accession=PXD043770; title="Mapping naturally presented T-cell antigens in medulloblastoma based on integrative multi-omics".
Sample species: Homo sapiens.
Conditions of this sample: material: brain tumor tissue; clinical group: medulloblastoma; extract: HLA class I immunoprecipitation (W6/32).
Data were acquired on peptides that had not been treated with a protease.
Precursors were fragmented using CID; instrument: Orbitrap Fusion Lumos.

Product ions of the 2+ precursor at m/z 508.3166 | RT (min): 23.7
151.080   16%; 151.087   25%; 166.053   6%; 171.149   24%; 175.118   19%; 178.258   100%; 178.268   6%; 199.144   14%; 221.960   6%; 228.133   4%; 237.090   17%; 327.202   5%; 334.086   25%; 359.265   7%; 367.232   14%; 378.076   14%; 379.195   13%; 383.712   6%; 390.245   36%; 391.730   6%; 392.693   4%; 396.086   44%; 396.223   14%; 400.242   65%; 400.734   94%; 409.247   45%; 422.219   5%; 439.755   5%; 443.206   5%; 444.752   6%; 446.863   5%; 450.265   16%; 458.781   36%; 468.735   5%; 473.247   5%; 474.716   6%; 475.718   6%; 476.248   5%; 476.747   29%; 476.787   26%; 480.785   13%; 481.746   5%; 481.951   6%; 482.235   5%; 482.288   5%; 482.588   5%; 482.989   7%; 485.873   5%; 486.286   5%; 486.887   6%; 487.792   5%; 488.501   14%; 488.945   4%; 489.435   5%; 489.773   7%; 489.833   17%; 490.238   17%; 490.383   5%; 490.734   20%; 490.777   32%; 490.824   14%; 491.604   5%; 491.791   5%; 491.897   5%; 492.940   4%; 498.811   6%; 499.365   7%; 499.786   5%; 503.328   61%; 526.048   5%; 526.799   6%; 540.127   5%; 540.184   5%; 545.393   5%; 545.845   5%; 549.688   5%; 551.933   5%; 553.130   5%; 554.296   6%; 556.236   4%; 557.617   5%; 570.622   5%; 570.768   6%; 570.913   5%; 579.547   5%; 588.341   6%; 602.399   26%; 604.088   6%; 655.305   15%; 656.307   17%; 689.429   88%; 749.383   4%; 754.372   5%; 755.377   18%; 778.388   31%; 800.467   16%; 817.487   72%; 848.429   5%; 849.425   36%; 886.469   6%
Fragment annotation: 175.118 (y1) | 390.245 (y3) | 503.328 (y4) | 602.399 (y5) | 689.429 (y6) | 817.487 (y7) | 409.247 (y7++) | 458.781 (y8++) | 199.144 (b2) | 327.202 (b3) | 800.467 (y7-NH3) | 400.242 (y7-H2O++) | 400.734 (y7-NH3++) | 450.265 (y8-NH3++) | 396.223 (b4-H2O) | 171.149 (a2) | 228.133 (int. VQ)
Interpretation: VVQSVLSKR
How sure: near certain
Lower-ranked matches: none found
Modifications: none; Chemical formula: C44H82N14O13; Explained intensity: 42%; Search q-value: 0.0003; From protein: Zinc finger protein 618 (ZNF618, Q5T7W0); Position in protein: 643-651; Taxon: Homo sapiens; Order not fixed by the main ion series: S7-K8